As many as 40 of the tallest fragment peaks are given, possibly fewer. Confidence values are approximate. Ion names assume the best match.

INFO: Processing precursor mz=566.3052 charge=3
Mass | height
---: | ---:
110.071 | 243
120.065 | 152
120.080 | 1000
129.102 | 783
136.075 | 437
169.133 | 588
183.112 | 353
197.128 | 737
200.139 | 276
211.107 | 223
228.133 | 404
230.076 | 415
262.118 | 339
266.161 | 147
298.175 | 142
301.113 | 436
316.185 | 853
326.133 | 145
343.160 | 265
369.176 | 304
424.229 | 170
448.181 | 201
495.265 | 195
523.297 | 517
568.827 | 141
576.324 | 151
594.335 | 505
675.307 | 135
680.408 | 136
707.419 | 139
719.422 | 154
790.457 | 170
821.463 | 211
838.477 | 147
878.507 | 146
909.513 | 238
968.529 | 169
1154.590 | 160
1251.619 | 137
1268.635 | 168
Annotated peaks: y1 +T at 120.065, y3 +PV at 316.185, y6 +HKV at 680.408, y8 +SA at 838.477, y9 +A at 909.513, y11++ +NL at 568.827, b2 +IN at 228.133, b3 +D at 343.160, b6 +AFN at 675.307, y3-H2O at 298.175, b2-NH3 at 211.107, b3-NH3 at 326.133, a2 at 200.139, int(NDA) at 301.113, int(SAHK) at 424.229, int(NDAF) at 448.181, imm. H at 110.071, imm. F at 120.080
Assignment: INDAFNLASAHKVPVT (99%)
Chemical formula: C76H121N21O23 | Precursor error: -0.4 ppm | Share of listed intensity explained: 43% | Bonds covered: 9 of 15 | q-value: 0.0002 | Protein match: Aminopeptidase N (ANPEP, P15144) | Location: 662-677 | Order not fixed by the main ion series: I1-N2, A4-F5, S9-A10, H11-V13, P14-V15

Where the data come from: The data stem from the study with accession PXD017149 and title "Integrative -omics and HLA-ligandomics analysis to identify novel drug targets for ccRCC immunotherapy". The sample originates from Homo sapiens. Conditions of this sample: material: tumor tissue; clinical group: clear cell renal cell carcinoma; extract: HLA class II peptides (Tü39 and L243 immunoprecipitation). The experiment did not involve protease digestion of the sample. Mass spectrometer: LTQ Orbitrap. Fragmentation method: HCD.